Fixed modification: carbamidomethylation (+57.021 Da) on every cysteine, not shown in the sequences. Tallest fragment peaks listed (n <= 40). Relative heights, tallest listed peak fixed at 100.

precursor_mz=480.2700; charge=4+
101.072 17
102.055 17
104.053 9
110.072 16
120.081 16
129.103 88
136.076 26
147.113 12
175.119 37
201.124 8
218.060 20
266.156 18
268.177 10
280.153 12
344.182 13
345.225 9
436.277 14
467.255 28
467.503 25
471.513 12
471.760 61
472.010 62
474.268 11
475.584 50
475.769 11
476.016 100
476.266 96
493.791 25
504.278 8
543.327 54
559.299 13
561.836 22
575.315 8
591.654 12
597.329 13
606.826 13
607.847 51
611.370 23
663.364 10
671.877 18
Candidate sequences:
1. KRYQQEVDRIKEAVR	secure
Elemental formula: C82H140N28O25; Error: -1.8 ppm; Explained intensity: 52%; Stretches of unproven order: R2-Q4, R9-K11, A13-V14
Assignments:
ion	m/z
y(1)	175.119
y(3)	345.225
y(4)	474.268
y(7)²⁺	436.277
y(8)²⁺	493.791
y(9)²⁺	543.327
y(10)²⁺	607.847
y(11)²⁺	671.877
y(14)³⁺	597.329
y(11)-NH3²⁺	663.364
b(2)-NH3	268.177
b(4)-NH3	559.299
b(4)-NH3²⁺	280.153
b(5)-NH3²⁺	344.182
p-H2O⁴⁺	475.769
p-NH3⁴⁺	476.016
imm. Q	101.072
imm. E	102.055
imm. Y	136.076
p-NH3⁴⁺ isotope	476.266

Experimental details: Biological source: Homo sapiens. Experimental condition: strain: K562; material: cytoplasmic fraction; extract: total protein; method: nanoLC-MS/MS Q Exactive Plus, data-dependent; fraction: unfractionated. Digest: trypsin. For these spectra the fragmentation method was HCD.